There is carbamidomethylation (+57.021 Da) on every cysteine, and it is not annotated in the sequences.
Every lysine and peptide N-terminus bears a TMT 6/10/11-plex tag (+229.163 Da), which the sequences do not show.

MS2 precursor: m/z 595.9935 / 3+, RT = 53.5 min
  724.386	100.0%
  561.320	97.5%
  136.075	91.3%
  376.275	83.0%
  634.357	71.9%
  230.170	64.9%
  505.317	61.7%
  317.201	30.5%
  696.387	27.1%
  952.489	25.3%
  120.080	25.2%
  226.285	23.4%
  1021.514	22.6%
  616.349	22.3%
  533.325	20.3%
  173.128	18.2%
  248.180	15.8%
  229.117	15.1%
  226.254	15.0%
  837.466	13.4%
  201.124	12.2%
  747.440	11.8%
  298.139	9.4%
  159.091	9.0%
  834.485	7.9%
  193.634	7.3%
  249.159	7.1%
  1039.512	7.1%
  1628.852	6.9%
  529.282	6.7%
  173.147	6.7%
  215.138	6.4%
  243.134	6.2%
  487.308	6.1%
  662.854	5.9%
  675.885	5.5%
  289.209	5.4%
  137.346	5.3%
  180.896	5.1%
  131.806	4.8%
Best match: SPFYLDSLEEK (very strong)
Mods: only the fixed ones
Precursor mass error: -0.9 ppm
Bond coverage: 9 of 10
Protein match: Helicase SRCAP (SRCAP, Q6ZRS2)
Location: 1882-1892
Observed mass: 1784.959 Da
Order not shown by the fragments: P2-F3
Labelled peaks:
b4+: 724.386
b3+: 561.320
Imm-Y: 136.075
y1+: 376.275
y3+: 634.357
intact tag: 230.170
y2+: 505.317
b1+: 317.201
a4+: 696.387
b6+: 952.489
Imm-F: 120.080
b7-H2O+: 1021.514
y3-H2O+: 616.349
a3+: 533.325
internal SL-CO: 173.128
internal LD: 229.117
b5+: 837.466
internal SL: 201.124
y4+: 747.440
y5+: 834.485
b7+: 1039.512
internal LE-CO: 215.138
internal LE: 243.134
y2-H2O+: 487.308
a1+: 289.209

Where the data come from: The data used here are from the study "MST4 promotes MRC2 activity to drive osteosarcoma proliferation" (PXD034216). Material from Homo sapiens was analysed. Sample details: strain: SaOS-2; material: osteosarcoma cells; tmt mix: MST4 overexpression and empty vector control, three replicates each. The protein sample was treated with trypsin for digestion. Spectra were acquired by HCD fragmentation; the instrument was Orbitrap Fusion.